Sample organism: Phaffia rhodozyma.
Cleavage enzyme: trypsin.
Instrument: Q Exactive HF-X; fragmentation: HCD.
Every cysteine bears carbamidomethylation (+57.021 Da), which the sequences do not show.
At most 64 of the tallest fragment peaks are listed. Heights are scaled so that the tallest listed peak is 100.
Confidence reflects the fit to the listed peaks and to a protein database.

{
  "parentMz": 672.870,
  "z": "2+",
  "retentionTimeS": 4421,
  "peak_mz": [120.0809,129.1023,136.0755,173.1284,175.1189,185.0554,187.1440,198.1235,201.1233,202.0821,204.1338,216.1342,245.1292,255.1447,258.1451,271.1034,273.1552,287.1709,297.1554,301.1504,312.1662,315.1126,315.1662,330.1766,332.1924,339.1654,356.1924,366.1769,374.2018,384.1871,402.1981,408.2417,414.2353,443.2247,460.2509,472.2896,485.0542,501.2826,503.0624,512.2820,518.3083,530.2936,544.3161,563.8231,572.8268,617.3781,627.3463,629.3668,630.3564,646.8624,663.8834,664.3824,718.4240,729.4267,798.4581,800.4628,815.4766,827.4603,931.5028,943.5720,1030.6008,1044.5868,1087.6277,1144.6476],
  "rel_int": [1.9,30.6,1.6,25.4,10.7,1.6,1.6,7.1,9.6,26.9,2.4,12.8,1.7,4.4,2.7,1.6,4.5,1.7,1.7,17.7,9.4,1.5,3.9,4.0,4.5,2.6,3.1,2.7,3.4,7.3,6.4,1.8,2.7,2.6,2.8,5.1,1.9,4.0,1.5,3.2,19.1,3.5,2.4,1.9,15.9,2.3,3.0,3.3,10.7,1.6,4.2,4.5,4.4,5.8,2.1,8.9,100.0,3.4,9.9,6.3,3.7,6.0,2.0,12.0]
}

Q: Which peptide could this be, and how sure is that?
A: SNVLMAVGIQGAGK, 99%

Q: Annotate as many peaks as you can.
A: 204.1338: y2, 332.1924: y4, 460.2509: y5, 630.3564: y7, 729.4267: y8, 800.4628: y9, 931.5028: y10, 1044.5868: y11, 202.0821: b2, 301.1504: b3, 414.2353: b4, 129.1023: y1-H2O, 258.1451: y3-NH3, 315.1662: y4-NH3, 443.2247: y5-NH3, 563.8231: y12-NH3²⁺, 185.0554: b2-NH3, 273.1552: a3, 356.1924: int. GIQG

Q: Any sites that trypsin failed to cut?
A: Zero.

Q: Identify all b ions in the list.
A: b2, b3 and b4.

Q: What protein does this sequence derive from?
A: signal-recognition-particle GTPase (A0A0F7SS59), residues 121 to 134.

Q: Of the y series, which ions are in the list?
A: y2, y4, y5, y7, y8, y9, y10 and y11.